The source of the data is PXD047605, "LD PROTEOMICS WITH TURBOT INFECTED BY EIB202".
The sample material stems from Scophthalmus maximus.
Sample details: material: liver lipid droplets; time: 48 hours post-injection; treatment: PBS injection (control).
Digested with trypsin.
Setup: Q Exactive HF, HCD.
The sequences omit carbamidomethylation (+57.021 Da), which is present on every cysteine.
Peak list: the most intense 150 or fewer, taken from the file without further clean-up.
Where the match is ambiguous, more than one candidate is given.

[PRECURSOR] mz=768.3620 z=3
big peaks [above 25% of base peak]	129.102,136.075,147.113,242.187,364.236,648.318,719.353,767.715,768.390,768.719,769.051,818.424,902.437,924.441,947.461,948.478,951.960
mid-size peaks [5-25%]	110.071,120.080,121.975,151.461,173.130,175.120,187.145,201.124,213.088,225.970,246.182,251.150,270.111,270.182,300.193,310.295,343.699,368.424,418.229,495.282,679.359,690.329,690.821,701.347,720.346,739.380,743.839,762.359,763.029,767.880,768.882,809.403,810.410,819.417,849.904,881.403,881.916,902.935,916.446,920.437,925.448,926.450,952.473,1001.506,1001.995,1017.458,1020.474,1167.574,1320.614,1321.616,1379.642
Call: IHIMPSMNPDGYEVATEGDVK, 0.99
Modifications: none
Molecular formula: C99H155N25O34S2
Theoretical neutral mass: 2302.0610 Da
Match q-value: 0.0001
Protein: Carboxypeptidase D, a (cpda, A0A2U9B568)
Residues: 588-608
Protein's organism: Scophthalmus maximus
Residues whose order the peaks leave open: I1-H2, P5-S6, P9-D10, G11-Y12, T16-E17, G18-D19
Peak labels: y1 = 147.113, y2 = 246.182, y4 = 418.229, y6 = 648.318, y7 = 719.353, y8 = 818.424, y9 = 947.461, y11 = 1167.574, y13 = 1379.642, y13^2+ = 690.329, b2 = 251.150, b3 = 364.236, b4 = 495.282, b6 = 679.359, b7 = 810.410, b8 = 924.441, y1-H2O = 129.102, y7-H2O = 701.347, p-H2O^3+ = 762.359, int. PD = 213.088, int. PDG = 270.111, immonium H = 110.071, immonium Y = 136.075, b8 iso1 = 925.448, b8 iso2 = 926.450